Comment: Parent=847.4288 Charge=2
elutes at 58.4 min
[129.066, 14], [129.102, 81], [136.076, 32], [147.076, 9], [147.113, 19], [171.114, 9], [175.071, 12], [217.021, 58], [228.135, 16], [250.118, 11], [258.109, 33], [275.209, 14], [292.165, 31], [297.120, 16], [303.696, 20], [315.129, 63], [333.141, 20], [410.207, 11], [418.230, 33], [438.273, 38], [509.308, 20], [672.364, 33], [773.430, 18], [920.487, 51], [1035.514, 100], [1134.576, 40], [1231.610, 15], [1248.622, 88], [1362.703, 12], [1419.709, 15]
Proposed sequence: SSTGLNVDFTYAYKK (confidence 0.99)
Mods: none
Elemental formula: C77H116N18O25
Monoisotopic mass: 1692.8359 Da
Precursor error: +4.2 ppm
Matched intensity: 78%
Protein: Peptide ABC transporter substrate-binding protein (IGS65_006550, A0AAX1K1D8)
Species: Streptococcus mutans
Neutral mass: 1692.843 Da
Marked peaks: 129.102 y1-H2O; 136.076 imm(Y); 147.076 a2; 147.113 y1; 171.114 GL internal; 175.071 b2; 228.135 LN internal; 258.109 b3-H2O; 275.209 y2; 292.165 YK internal; 315.129 b4-H2O; 333.141 b4; 438.273 y3; 509.308 y4; 672.364 y5; 920.487 y7; 1035.514 y8; 1134.576 y9; 1231.610 y10-NH3; 1248.622 y10

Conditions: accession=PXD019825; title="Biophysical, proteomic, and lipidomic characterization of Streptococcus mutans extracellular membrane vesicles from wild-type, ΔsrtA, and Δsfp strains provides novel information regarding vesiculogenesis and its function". Sample source (organism): Streptococcus mutans serotype C. Sample conditions: material: cytoplasmic membrane; medium: Terleckyj defined medium; genotype: srtA deletion. Digest: trypsin. Which instrument? Q Exactive HF.